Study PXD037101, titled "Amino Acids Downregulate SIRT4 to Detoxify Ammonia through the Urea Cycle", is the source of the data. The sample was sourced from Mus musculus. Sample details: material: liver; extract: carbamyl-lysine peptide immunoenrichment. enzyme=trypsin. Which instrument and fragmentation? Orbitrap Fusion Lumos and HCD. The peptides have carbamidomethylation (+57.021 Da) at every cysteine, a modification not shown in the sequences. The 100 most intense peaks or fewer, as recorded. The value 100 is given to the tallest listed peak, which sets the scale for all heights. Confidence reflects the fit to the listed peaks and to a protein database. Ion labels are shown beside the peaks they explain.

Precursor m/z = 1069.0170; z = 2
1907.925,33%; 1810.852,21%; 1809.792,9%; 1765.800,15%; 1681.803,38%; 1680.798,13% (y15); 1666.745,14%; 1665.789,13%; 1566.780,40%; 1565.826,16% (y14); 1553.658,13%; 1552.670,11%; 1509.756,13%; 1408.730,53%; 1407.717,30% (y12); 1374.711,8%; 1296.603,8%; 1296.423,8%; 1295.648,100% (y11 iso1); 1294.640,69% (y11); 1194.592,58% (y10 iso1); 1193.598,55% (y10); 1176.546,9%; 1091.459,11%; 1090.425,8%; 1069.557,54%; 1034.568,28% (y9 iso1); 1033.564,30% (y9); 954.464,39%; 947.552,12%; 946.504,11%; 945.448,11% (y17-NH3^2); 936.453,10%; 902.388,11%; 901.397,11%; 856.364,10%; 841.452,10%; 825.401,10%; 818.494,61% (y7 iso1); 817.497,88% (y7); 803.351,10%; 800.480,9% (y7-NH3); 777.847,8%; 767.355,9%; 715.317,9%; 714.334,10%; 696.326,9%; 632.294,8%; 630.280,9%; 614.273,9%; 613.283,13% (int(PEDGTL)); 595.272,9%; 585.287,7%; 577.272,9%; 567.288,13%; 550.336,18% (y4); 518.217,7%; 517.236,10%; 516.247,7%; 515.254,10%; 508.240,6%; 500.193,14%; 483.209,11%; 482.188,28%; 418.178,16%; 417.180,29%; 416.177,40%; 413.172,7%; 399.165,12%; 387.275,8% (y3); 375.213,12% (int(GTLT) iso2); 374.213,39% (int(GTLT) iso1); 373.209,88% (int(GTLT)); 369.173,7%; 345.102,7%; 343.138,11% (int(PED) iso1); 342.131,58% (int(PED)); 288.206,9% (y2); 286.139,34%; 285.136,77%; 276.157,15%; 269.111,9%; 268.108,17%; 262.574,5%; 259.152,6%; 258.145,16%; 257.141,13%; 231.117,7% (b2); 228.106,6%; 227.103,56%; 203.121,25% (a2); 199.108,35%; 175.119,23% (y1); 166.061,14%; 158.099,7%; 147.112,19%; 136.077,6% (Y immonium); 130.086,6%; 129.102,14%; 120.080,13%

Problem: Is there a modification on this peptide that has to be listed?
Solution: Modifications to report: none.

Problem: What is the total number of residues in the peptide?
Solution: It has 19 residues.

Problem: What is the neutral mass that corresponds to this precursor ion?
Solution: 2136.019 Da, from (m/z − 1.00728) × 2.

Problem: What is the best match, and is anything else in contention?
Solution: {"MVPEDGTLTCSEPGIYVLR": "99%"}

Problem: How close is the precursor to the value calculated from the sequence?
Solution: Computed m/z 1069.0188, giving -1.7 ppm error.

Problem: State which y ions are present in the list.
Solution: y1, y2, y3, y4, y7, y9, y10, y11, y12, y14 and y15.

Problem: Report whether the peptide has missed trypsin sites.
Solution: Count: 0.

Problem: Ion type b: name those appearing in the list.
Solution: b2.